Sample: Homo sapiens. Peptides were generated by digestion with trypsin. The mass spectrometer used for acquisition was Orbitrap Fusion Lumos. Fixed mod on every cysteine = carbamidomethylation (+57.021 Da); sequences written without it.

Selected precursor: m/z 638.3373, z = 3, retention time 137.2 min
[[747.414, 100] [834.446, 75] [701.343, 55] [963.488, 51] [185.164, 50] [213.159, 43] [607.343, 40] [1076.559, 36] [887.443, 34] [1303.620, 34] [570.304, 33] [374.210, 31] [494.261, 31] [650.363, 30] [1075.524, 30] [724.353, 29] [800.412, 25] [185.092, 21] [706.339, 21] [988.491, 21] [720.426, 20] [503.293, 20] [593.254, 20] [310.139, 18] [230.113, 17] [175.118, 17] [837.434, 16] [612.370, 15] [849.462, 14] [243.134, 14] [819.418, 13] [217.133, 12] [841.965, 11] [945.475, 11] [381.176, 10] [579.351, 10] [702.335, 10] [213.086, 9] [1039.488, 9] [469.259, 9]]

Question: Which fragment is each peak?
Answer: 175.118 y1; 185.092 internal SP; 213.086 b2-H2O; 243.134 internal LE; 310.139 b3-H2O; 374.210 y6^2+; 381.176 internal PPDA; 494.261 internal PPDAL; 503.293 y4; 593.254 b6-H2O; 607.343 internal PPDALI; 650.363 y5; 706.339 b7-H2O; 724.353 b7; 747.414 y6; 819.418 b8-H2O; 834.446 y7; 837.434 b8; 841.965 y15^2+; 945.475 y8-H2O; 963.488 y8

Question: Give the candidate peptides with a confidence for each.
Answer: ETPPDALILESPFTNIR, secure, 99%
Looks chimeric with: VIVTGAAPMSTSVMTFFR/3 at m/z 639.00, with 213.159 b2; 469.259 y3; 570.304 y4; 612.370 b7; 701.343 y5; 800.412 y6; 887.443 y7; 988.491 y8; 1075.524 y9; 1303.620 y11